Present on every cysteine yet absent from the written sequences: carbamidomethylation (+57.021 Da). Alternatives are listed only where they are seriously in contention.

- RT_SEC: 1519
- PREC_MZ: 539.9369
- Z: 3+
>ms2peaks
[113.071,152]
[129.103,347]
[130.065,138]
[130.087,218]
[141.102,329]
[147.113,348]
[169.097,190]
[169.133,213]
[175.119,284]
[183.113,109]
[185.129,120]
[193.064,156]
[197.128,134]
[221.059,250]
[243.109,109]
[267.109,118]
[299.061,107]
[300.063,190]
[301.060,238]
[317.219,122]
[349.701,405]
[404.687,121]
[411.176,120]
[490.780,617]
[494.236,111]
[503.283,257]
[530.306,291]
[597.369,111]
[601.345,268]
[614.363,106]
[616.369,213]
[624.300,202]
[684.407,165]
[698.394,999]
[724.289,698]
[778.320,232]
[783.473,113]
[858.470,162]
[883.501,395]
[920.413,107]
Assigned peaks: 175.12: y1 | 267.11: b2 | 349.70: y7++ | 411.18: b7++ | 494.24: b4 | 530.31: y5 | 601.35: y6 | 698.39: y7 | 724.29: b6 | 920.41: b8
Possible sequences:
- HEQVDDPVPAAGQVR - confident, 99%
Modifications: none
Elemental formula: C68H108N22O24
Theoretical neutral mass: 1616.7907 Da
Error: -1.1 ppm
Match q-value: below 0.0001
Neutral mass: 1616.789 Da

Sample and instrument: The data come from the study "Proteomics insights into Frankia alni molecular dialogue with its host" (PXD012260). Taxonomy: Frankia alni ACN14a. Conditions of this sample: strain: ACN14a. Proteolytic enzyme: trypsin. The data come from Q Exactive.